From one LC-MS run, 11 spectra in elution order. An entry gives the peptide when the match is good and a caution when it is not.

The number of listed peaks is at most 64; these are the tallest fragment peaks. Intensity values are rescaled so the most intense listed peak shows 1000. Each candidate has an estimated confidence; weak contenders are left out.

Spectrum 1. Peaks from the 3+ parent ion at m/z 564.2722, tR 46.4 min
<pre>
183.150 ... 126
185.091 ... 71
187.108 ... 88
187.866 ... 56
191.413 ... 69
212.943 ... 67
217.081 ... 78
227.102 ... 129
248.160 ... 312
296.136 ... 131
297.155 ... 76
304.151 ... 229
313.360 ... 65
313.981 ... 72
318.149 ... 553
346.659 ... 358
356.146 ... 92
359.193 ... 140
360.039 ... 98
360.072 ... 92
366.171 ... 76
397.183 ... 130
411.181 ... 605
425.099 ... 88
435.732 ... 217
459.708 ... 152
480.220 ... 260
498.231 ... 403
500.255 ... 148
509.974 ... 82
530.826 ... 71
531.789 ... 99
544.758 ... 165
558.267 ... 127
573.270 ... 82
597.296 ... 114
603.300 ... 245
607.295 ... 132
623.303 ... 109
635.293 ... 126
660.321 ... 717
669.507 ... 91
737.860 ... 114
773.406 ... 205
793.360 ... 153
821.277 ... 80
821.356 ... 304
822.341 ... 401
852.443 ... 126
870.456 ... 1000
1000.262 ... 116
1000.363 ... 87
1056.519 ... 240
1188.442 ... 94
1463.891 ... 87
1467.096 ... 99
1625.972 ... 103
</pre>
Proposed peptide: QGT[Dehydrated]ASAHGEPLGPEETK
Posterior probability: 55%
Close rivals: QGTAS[Dehydrated]AHGEPLGPEETK, probability 30%
Assigned peaks (top candidate): 227.102 = int EP; 248.160 = y2; 296.136 = int SAH; 318.149 = b7^2; 346.659 = b8^2; 356.146 = int PEE; 359.193 = y3-18; 411.181 = b9^2; 435.732 = y8^2; 459.708 = b10^2; 480.220 = b6-18; 498.231 = b6; 500.255 = y9^2; 544.758 = b12^2; 558.267 = parent-18^3; 597.296 = y11^2; 603.300 = y5; 607.295 = a7; 623.303 = int PLGPEE; 635.293 = b7; 660.321 = y6; 773.406 = y7; 793.360 = a9; 821.356 = b9; 852.443 = y8-18; 870.456 = y8; 1056.519 = y10

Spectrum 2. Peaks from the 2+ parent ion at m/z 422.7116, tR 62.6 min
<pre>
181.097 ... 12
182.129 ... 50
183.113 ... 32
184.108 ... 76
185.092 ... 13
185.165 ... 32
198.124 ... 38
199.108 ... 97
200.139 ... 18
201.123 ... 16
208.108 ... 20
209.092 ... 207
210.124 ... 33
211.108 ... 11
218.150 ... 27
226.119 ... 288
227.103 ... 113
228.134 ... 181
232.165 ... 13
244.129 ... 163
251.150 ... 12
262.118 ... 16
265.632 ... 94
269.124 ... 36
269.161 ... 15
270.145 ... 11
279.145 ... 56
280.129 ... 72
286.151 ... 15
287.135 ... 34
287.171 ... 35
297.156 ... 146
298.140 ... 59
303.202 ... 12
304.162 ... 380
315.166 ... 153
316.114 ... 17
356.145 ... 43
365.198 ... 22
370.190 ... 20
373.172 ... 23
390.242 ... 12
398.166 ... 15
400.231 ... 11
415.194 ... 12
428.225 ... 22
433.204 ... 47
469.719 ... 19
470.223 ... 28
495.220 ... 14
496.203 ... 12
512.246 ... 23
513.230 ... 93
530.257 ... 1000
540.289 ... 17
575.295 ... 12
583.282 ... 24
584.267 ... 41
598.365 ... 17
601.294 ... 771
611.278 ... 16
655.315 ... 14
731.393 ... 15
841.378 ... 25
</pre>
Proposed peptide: DKAPEER
Posterior probability: 99%
Bond coverage: 5 of 6
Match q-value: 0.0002
Assigned peaks: 200.139 = int KA; 226.119 = b2-18; 227.103 = b2-17; 244.129 = b2; 265.632 = y4^2; 286.151 = y2-18; 287.135 = y2-17; 287.171 = a3; 297.156 = b3-18; 298.140 = b3-17; 304.162 = y2; 315.166 = b3; 356.145 = int PEE; 365.198 = y6^2; 415.194 = y3-18; 433.204 = y3; 512.246 = y4-18; 513.230 = y4-17; 530.257 = y4; 583.282 = y5-18; 584.267 = y5-17; 601.294 = y5

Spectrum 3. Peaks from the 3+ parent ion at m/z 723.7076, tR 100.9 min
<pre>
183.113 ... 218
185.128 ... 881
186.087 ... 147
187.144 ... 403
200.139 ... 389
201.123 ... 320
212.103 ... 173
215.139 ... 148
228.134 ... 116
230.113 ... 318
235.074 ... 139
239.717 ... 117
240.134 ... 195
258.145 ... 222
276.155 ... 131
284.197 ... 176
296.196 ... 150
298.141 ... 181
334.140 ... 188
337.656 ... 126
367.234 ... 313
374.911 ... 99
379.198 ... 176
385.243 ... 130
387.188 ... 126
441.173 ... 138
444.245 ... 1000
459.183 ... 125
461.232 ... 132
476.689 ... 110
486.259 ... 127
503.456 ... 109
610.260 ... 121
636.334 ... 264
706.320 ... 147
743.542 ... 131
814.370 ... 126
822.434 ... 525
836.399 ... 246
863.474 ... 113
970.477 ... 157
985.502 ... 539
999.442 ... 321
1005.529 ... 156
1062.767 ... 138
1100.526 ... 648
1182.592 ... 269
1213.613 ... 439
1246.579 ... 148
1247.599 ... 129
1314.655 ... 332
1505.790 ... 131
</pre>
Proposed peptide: no peptide assigned

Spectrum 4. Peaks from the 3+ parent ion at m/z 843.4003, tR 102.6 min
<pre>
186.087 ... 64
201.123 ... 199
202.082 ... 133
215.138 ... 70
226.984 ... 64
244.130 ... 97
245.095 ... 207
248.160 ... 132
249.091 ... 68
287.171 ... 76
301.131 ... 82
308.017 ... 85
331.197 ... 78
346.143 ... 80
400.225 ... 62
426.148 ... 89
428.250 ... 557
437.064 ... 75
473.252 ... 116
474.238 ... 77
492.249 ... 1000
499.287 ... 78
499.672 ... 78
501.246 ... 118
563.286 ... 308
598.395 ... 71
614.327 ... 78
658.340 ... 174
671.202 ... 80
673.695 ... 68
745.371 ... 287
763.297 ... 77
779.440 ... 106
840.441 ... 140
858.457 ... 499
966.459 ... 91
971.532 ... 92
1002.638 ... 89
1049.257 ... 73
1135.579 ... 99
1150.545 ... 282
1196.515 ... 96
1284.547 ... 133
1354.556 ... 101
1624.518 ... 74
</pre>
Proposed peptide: SLYHIYDDKNQPSGVNFTSGER picked at isotope +1
Posterior probability: 60%
Assigned peaks: 201.123 = b2; 473.252 = a4; 501.246 = b4; 614.327 = b5; 966.459 = y9; 1150.545 = y11

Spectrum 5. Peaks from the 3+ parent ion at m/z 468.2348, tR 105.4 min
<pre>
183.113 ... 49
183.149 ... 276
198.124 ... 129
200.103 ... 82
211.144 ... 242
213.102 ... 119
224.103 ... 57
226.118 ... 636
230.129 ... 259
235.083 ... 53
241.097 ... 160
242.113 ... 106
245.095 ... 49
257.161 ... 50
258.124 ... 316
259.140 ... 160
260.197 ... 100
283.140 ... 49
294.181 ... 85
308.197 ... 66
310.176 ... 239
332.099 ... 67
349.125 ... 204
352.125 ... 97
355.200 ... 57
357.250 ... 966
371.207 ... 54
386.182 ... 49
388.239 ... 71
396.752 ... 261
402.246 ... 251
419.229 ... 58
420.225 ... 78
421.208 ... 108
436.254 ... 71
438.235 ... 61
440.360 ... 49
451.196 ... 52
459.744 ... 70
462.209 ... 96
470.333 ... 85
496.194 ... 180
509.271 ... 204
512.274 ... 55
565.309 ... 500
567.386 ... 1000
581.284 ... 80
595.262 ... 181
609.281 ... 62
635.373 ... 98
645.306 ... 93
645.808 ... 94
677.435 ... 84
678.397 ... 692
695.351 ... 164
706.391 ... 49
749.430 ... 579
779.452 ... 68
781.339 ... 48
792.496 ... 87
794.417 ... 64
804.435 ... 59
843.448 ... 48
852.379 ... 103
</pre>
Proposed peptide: LNN[Ammonia-loss]HFVWAQYK
Posterior probability: 20%
Close rivals: LN[Ammonia-loss]NHFVWAQYK, probability 20%
Assigned peaks (top candidate): 310.176 = y2; 420.225 = y3-18; 421.208 = y3-17; 438.235 = y3; 462.209 = b4; 509.271 = y4; 581.284 = a5; 609.281 = b5; 645.306 = y10^2; 645.808 = y10^2 M+1; 695.351 = y5; 794.417 = y6

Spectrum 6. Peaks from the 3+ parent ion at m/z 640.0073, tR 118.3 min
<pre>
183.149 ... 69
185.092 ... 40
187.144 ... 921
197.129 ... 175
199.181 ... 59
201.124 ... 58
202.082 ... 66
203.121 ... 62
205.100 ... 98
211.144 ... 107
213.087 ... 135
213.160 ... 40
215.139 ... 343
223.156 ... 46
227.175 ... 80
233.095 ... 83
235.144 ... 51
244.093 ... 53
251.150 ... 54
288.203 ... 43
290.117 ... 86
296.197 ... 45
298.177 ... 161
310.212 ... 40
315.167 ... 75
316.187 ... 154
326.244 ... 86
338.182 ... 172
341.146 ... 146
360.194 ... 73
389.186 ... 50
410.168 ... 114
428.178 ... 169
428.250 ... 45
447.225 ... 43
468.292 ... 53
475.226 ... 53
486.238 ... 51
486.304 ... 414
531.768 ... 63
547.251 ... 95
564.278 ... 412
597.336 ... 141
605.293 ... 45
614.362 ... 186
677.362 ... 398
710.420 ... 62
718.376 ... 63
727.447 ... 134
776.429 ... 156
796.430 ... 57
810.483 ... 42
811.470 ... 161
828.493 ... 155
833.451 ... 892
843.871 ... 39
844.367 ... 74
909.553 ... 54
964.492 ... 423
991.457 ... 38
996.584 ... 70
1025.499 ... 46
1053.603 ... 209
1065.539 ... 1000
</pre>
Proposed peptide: IPVYSSAM[Oxidation]GS[Dehydrated]VTLQPTLR
Posterior probability: 70%
Assigned peaks: 183.149 = a2; 211.144 = b2; 235.144 = y4-17^2; 288.203 = y2; 310.212 = b3; 360.194 = int PVY; 447.225 = int PVYS; 468.292 = y4-18; 486.304 = y4; 597.336 = y5-17; 605.293 = int PVYSSA; 614.362 = y5; 710.420 = y6-17; 718.376 = b7; 727.447 = y6; 810.483 = y7-18; 811.470 = y7-17; 828.493 = y7; 909.553 = y8-18; 991.457 = b10; 996.584 = y9; 1053.603 = y10

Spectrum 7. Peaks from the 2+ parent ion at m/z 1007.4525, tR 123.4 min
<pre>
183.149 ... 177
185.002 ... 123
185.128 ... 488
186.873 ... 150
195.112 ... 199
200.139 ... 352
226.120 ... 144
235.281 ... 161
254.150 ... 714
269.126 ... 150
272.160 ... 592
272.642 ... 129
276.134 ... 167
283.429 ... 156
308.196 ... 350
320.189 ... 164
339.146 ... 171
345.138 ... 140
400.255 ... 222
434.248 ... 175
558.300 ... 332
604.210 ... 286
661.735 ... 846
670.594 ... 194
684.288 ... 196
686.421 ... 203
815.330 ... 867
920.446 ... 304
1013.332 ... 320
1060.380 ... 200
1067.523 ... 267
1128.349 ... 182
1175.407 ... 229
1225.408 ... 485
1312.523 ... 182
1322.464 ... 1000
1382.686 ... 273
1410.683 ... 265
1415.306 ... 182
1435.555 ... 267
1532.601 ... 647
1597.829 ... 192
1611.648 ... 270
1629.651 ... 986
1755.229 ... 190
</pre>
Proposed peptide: IASLPPLPPDNSGEPEDDE + a sodium ion in place of a proton (+21.982 Da) (site open)
Posterior probability: 90%
Assigned peaks: 185.128 = b2; 195.112 = int PP; 254.150 = b3-18; 272.160 = b3; 308.196 = int LPP; 604.210 = y5; 1013.332 = y9; 1128.349 = y10; 1225.408 = y11; 1322.464 = y12; 1382.686 = a14; 1410.683 = b14; 1435.555 = y13; 1532.601 = y14; 1611.648 = y15-18; 1629.651 = y15

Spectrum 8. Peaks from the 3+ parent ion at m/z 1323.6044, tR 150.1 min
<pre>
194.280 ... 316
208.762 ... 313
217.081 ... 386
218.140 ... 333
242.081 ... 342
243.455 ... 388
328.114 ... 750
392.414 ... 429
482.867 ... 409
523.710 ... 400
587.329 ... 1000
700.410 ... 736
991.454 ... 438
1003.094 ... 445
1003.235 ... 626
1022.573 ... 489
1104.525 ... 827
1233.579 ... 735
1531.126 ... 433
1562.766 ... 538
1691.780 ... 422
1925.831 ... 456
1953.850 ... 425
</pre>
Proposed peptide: ELIAENRYDEISEEMMPDDVLQQQM[Oxidation]EDLGQQVR picked at isotope +1
Posterior probability: 45%
Close rivals: ELIAENRYDEISEEMM[Oxidation]PDDVLQQQMEDLGQQVR picked at isotope +1, probability 5%
Assigned peaks (top candidate): 328.114 = int PDD; 587.329 = y5; 700.410 = y6; 1104.525 = b9; 1233.579 = b10; 1691.780 = b14; 1953.850 = b16

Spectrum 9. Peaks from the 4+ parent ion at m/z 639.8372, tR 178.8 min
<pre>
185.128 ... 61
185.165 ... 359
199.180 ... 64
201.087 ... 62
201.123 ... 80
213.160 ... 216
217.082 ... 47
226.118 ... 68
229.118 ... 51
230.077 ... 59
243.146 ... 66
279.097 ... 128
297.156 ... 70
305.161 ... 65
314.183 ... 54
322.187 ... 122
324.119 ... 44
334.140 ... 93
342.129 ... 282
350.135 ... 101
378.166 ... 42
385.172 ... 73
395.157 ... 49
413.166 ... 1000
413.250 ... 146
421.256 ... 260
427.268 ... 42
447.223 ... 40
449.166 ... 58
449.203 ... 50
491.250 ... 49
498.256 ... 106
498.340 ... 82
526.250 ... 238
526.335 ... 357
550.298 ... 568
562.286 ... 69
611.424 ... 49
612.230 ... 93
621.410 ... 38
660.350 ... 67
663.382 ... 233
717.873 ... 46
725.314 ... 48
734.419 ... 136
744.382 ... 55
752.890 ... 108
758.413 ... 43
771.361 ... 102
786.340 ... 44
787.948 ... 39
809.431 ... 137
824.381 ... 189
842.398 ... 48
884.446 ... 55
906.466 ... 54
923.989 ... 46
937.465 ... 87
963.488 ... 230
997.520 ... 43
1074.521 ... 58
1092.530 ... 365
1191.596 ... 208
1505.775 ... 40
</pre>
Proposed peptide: IVYDAFDIIANKVEGGDALEVFR picked at isotope +2
Posterior probability: 99%
Bond coverage: 16 of 22
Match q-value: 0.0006
Assigned peaks: 185.128 = int IA; 185.165 = a2; 201.123 = int DI-28; 213.160 = b2; 229.118 = int DI; 230.077 = int GGD; 243.146 = int NK; 279.097 = int YD; 305.161 = y2-17; 314.183 = int ANK; 322.187 = y2; 334.140 = int DAF; 350.135 = int YDA; 378.166 = int VYD; 413.250 = int ANKV; 421.256 = y3; 427.268 = int IANK; 447.223 = int AFDI; 449.166 = int DAFD; 449.203 = int VYDA; 491.250 = b4; 550.298 = y4; 562.286 = b5; 660.350 = y12^2; 663.382 = y5; 734.419 = y6; 744.382 = y14-17^2; 752.890 = y14^2; 809.431 = y15^2; 824.381 = b7; 906.466 = y8; 937.465 = b8; 963.488 = y9; 1074.521 = y10-18; 1092.530 = y10; 1191.596 = y11

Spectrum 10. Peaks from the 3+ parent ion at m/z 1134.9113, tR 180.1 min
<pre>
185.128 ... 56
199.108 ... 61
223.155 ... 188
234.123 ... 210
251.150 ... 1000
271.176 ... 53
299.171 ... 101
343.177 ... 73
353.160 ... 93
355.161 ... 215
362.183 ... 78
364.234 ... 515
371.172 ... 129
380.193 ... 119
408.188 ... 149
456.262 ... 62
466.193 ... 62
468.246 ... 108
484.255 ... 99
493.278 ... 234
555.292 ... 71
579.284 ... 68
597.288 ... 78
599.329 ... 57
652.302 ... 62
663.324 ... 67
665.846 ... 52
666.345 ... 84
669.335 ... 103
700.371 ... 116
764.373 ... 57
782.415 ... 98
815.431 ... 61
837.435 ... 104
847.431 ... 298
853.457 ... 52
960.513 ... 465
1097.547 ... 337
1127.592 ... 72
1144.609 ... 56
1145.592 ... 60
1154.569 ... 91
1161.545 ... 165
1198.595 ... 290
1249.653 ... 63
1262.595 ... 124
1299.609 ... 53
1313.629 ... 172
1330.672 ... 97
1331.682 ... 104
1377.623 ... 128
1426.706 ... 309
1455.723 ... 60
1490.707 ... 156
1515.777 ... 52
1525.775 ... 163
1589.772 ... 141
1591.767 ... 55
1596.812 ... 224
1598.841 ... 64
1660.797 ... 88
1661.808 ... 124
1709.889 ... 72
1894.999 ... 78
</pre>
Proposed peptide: LHIEPAGEIPSWLAN[Deamidated]IAVIDTPYHTLNNM[Oxidation]R
Posterior probability: 85%
Bond coverage: 15 of 29
Assigned peaks: 185.128 = int LA; 199.108 = int TP; 223.155 = a2; 251.150 = b2; 353.160 = int PSW-18; 355.161 = int EPAG; 362.183 = int HIE-18; 364.234 = b3; 371.172 = int PSW; 380.193 = int HIE; 468.246 = int PAGEI; 484.255 = int IPSW; 493.278 = b4; 555.292 = int PSWLA; 599.329 = y5-64; 663.324 = y5; 665.846 = b12^2; 666.345 = b12^2 M+1; 700.371 = b7-18; 764.373 = y6; 837.435 = y7-64; 847.431 = b8; 960.513 = b9; 1097.547 = y9-64; 1144.609 = b11; 1161.545 = y9; 1198.595 = y10-64; 1262.595 = y10; 1313.629 = y11-64; 1330.672 = b12; 1331.682 = b12 M+1; 1377.623 = y11; 1426.706 = y12-64; 1455.723 = y26^2; 1490.707 = y12; 1525.775 = y13-64; 1589.772 = y13; 1596.812 = y14-64; 1660.797 = y14; 1661.808 = y14 M+1; 1709.889 = y15-64; 1894.999 = b18-18

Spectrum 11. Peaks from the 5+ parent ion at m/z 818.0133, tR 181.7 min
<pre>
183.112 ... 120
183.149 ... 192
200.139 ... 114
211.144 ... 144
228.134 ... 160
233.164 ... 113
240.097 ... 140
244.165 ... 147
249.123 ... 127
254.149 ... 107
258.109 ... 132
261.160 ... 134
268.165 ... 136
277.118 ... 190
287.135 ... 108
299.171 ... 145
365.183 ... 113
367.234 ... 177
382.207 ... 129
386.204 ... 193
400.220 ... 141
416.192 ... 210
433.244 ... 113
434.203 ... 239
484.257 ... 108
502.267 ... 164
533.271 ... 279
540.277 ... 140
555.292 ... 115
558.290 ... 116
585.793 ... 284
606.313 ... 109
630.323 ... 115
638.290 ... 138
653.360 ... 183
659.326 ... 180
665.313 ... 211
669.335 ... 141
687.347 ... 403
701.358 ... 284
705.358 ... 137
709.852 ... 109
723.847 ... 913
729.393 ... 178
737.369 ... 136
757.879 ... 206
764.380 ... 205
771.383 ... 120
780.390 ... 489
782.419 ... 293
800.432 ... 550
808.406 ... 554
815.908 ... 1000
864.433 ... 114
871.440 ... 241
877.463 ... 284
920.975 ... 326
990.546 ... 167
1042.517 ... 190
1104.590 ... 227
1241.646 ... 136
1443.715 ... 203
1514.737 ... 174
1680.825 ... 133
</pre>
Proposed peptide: TRHNEVAPHQFEIAPIFEQVNLASDHNLLVMEVMR picked at isotope +1
Posterior probability: 65%
Close rivals: TRHNEVAPHQFEIAPIFEQ[Deamidated]VNLASDHNLLVMEVMR, probability 20%; TRHNEVAPHQFEIAPIFEQVN[Deamidated]LASDHNLLVMEVMR, probability 10%
Assigned peaks (top candidate): 183.149 = int PI-28; 200.139 = int QV-28; 211.144 = int PI; 228.134 = int QV; 233.164 = int IF-28; 240.097 = int EQ-18; 249.123 = int FE-28; 258.109 = int EQ; 261.160 = int IF; 268.165 = int VAP; 277.118 = int FE; 299.171 = int NLA; 386.204 = int NLAS; 585.793 = b10^2; 659.326 = b11^2; 665.313 = y5; 723.847 = b12^2; 737.369 = b6; 757.879 = y13^2; 764.380 = y6; 771.383 = b13-18^2; 780.390 = b13^2; 808.406 = b7; 815.908 = b14^2; 864.433 = b15^2; 871.440 = y15^2; 877.463 = y7; 920.975 = b16^2; 990.546 = y8; 1042.517 = b9; 1104.590 = y9; 1241.646 = y10; 1443.715 = y12; 1514.737 = y13

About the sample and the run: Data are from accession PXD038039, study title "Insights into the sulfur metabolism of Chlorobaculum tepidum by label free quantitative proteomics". The sample comes from Chlorobaculum tepidum TLS. Proteolysis was carried out with trypsin. The fragments were produced by HCD.